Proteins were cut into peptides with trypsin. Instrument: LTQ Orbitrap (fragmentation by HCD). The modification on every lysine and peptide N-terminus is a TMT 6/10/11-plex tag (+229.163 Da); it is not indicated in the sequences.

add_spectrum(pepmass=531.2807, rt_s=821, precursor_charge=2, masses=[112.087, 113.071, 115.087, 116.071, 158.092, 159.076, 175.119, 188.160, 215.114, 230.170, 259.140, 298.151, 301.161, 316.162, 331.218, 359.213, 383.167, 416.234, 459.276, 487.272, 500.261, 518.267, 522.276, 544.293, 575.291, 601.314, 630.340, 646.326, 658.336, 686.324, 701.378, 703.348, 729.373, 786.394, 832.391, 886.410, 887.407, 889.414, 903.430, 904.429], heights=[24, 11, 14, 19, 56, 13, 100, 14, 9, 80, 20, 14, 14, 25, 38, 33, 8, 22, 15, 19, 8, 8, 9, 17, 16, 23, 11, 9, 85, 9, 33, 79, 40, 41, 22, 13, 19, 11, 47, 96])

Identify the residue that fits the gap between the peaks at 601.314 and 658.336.
Measured gap 57.022 versus residue mass 57.021: a match to glycine (G).

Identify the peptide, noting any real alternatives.
EGAGGGAGTR (99%)

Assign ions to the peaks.
mz,ion
112.087,R-NH3 immonium
158.092,y1-NH3
159.076,int GT
175.119,y1
230.170,whole tag
259.140,y2-NH3
316.162,y3-NH3
331.218,a1
359.213,b1
416.234,b2
459.276,a3
487.272,b3
500.261,y6-H2O
518.267,y6
522.276,prec-H2O 2+
544.293,b4
575.291,y7
601.314,b5
630.340,a6
646.326,y8
658.336,b6
686.324,y9-NH3
701.378,a7
703.348,y9
729.373,b7
786.394,b8

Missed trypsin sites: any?
Count: 0.

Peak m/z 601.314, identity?
Peak at m/z 601.314, assigned b5: the first 5 residues (EGAGG), charge 1+.

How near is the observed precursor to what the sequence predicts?
The theoretical m/z is 531.2805, which gives an error of +0.4 ppm.